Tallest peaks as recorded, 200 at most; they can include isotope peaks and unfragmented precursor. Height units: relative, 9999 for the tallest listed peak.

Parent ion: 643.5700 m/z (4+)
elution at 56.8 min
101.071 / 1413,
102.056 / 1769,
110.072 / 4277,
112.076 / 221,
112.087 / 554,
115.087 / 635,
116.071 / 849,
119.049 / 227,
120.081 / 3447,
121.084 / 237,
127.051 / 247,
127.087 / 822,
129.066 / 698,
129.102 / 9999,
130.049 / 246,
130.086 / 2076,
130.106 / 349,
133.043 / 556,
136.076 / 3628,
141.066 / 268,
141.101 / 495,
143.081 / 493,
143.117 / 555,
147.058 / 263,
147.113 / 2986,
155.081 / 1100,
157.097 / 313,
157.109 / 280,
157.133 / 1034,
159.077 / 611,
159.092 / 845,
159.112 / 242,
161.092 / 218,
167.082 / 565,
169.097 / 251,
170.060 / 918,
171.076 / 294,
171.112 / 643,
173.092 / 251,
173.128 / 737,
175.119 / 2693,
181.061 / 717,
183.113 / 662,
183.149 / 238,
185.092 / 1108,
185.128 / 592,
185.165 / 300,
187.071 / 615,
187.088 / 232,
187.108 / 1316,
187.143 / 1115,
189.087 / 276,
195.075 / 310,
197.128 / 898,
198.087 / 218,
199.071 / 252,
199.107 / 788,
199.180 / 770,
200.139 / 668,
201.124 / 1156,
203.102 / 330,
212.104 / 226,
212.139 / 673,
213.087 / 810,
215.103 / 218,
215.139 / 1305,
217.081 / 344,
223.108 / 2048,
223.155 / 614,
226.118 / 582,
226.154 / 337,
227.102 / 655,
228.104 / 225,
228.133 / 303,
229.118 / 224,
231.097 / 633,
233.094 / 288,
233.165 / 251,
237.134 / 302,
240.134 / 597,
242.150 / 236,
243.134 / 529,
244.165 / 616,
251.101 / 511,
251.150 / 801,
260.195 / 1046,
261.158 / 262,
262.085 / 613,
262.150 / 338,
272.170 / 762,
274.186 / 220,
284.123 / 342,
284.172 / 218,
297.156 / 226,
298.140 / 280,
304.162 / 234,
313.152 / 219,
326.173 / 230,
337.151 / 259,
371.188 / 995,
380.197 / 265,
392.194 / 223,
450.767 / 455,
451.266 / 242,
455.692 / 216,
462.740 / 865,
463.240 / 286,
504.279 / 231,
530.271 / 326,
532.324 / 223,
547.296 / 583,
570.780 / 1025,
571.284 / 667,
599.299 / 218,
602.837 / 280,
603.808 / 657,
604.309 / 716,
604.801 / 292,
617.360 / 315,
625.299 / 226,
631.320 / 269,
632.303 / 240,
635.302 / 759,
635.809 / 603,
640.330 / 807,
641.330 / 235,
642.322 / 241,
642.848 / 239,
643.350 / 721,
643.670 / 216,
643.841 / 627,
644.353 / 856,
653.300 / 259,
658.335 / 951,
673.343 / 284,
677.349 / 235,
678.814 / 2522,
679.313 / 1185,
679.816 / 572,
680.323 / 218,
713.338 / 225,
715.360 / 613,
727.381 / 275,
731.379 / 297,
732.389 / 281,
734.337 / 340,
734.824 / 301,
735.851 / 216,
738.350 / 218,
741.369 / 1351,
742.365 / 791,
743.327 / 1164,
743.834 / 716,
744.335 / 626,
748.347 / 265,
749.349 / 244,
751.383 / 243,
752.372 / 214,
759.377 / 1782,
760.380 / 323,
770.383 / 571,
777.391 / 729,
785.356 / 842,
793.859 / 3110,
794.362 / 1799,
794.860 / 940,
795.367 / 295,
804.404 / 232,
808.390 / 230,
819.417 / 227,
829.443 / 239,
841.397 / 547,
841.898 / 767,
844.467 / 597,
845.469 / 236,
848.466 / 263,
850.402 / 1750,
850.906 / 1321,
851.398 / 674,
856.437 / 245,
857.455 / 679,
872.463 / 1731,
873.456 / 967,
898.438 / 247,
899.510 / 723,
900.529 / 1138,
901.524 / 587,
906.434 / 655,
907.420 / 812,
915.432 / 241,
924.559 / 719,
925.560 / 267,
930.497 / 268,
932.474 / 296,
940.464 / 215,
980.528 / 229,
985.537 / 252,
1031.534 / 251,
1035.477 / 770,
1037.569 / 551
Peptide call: RPEFQTLLTESESEHGERVNGR - 99%
Mods: none
Elemental formula: C107H171N35O39
Theoretical neutral mass: 2570.2473 Da
Mass error: +1.4 ppm
Share of listed intensity explained: 37%
Source protein: EPM2A-interacting protein 1 (EPM2AIP1, Q7L775)
Location: 315-336
Taxon: Homo sapiens
Precursor neutral mass: 2570.251 Da
Order not shown by the fragments: R1-F4, S13-E14, H15-E17, R18-G21
Fragment ions: y1 175.12 | y5+++ 201.12 | y8++ 462.74 | y10++ 570.78 | y11++ 635.30 | y12++ 678.81 | y13++ 743.33 | y14++ 793.86 | y15++ 850.40 | b4 530.27 | b5 658.34 | b6 759.38 | b6++ 380.20 | b7 872.46 | b8 985.54 | y1-H2O 157.11 | y7-NH3 770.38 | y13-H2O++ 734.34 | y13-NH3++ 734.82 | y14-NH3++ 785.36 | y15-H2O++ 841.40 | y15-NH3++ 841.90 | y16-NH3++ 898.44 | b2-NH3 237.13 | b5-H2O 640.33 | b6-H2O 741.37 | b6-H2O++ 371.19 | a6 731.38 | a7 844.47 | imm Q 101.07 | imm E 102.06 | imm H 110.07 | imm R-NH3 112.09 | imm F 120.08 | imm F isotope 121.08 | y8++ isotope 463.24 | y10++ isotope 571.28 | y11++ isotope 635.81 | b5-H2O isotope 641.33 | y12++ isotope 679.31 | y12++ 2nd isotope 679.82 | y12++ 3rd isotope 680.32 | a6 isotope 732.39 | y13++ isotope 743.83 | y13++ 2nd isotope 744.34 | b6 isotope 760.38 | y14++ isotope 794.36 | y14++ 2nd isotope 794.86 | y14++ 3rd isotope 795.37 | a7 isotope 845.47 | y15++ isotope 850.91

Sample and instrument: Sample: Homo sapiens. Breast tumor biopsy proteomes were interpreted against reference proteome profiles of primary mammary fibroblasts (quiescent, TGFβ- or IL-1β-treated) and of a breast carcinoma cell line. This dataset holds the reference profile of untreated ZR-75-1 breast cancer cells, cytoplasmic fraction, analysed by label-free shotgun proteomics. Sample details: strain: ZR-75-1; material: cultured breast cancer cells; health: breast carcinoma cell line; method: label-free LC-MS/MS, Q Exactive. Cleaved with trypsin. Ions fragmented via HCD.